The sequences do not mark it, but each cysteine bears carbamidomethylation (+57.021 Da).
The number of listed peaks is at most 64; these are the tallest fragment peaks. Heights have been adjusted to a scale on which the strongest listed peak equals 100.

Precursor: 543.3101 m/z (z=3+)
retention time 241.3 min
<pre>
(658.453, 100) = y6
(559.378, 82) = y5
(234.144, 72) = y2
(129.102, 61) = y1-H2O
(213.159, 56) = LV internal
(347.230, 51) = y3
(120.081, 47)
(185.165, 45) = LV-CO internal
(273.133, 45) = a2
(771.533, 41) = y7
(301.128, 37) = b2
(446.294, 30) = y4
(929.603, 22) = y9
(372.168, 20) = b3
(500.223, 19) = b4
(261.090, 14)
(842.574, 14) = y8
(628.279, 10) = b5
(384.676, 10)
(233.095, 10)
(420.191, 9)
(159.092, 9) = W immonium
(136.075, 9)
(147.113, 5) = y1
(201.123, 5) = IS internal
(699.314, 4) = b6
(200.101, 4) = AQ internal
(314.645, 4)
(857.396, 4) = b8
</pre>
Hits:
  NWAQQASALVLVISK - 99%
Modifications: none
Molecular formula: C74H122N20O21
Explained intensity: 88%
Protein's organism: Pseudomonas putida
Measured neutral mass: 1626.908 Da
Order not fixed by the main ion series: N1-W2

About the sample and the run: Sampled organism(s): Pseudomonas putida KT2440. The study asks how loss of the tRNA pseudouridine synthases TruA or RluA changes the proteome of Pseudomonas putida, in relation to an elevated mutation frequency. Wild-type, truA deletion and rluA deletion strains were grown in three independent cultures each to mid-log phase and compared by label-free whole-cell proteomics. Recorded for this sample: strain: PaW85 (KT2440 isogenic); material: whole cells; genotype: rluA deletion; medium: M9 glucose + casamino acids; time: mid-log phase. The sample was digested using trypsin. Recorded on LTQ Orbitrap XL.